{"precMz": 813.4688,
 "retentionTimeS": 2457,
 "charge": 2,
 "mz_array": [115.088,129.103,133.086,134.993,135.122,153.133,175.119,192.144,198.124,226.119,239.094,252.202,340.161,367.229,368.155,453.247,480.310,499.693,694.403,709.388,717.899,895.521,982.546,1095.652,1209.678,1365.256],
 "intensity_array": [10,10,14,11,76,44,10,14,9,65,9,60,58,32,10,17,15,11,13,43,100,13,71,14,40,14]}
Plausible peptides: {"GK(+6)PQNLSASASVLDVK(+6)": 0.99}
Formula: C57[13C]12H120N20O24; Calculated monoisotopic mass: 1624.9187 Da; Mass error: +2.7 ppm; Intensity explained: 85%; Backbone bonds with an ion: 8 of 15; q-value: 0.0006; Measured neutral mass: 1624.923 Da; Order not shown by the fragments: G1-K2, P3-Q4, N5-L6, A8-V12
Identified fragments:
135.12,y(1)-H2O
153.13,y(1)
175.12,b(2)-NH3
192.14,b(2)
198.12,int. PQ-CO
226.12,int. PQ
252.20,y(2)
340.16,int. PQN
367.23,y(3)
453.25,int. PQNL
480.31,y(4)
709.39,y(14)-NH3²⁺
717.90,y(14)²⁺
895.52,y(9)
982.55,y(10)
1209.68,y(12)

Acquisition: The sample originates from Mus musculus. The sample: material: embryonic stem cells; silac mix: Tet1 FLAG IP (light) vs empty vector IP (heavy). Digestion was done with trypsin. MS instrument: LTQ Orbitrap Velos | fragmentation: HCD.